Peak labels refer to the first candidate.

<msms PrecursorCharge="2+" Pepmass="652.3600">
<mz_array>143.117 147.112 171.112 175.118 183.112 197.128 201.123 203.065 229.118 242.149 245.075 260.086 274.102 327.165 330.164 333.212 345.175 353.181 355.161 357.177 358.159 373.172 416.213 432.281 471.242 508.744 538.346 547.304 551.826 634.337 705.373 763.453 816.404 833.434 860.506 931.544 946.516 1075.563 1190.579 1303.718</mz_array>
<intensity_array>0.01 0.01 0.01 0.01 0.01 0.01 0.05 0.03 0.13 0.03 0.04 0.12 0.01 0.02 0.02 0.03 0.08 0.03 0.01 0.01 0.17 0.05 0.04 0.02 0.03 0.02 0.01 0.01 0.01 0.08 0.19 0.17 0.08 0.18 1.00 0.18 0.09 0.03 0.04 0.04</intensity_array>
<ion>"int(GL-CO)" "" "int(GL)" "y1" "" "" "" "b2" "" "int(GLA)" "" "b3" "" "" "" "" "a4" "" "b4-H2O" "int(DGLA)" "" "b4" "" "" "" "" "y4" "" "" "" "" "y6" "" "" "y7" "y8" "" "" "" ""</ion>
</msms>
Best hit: SDGLAPPQHLIR - very strong, 99%
Formula: C57H94N18O17
Monoisotopic mass: 1302.7044 Da
Mass error: +0.8 ppm
Bond coverage: 7 of 11
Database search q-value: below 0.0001
Protein: Cellular tumor antigen p53 (TP53, P04637)
Protein's organism: Homo sapiens
Observed mass: 1302.705 Da
Residues whose order the peaks leave open: S1-D2, P7-Q8, H9-I11

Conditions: This sample is of Homo sapiens origin. Sample details: strain: HCT116; material: cells; treatment: doxorubicin and biotin; dose: doxorubicin 1 µM; biotin 50 µM; time: 24 h; medium: McCoy's 5A with dialyzed FBS; extract: streptavidin enrichment of biotinylated proteins. The peptides come from proteins digested with trypsin. The measurements were made on Q Exactive. Multiply charged fragments may be listed at their singly charged m/z, since the data were charge-deconvoluted.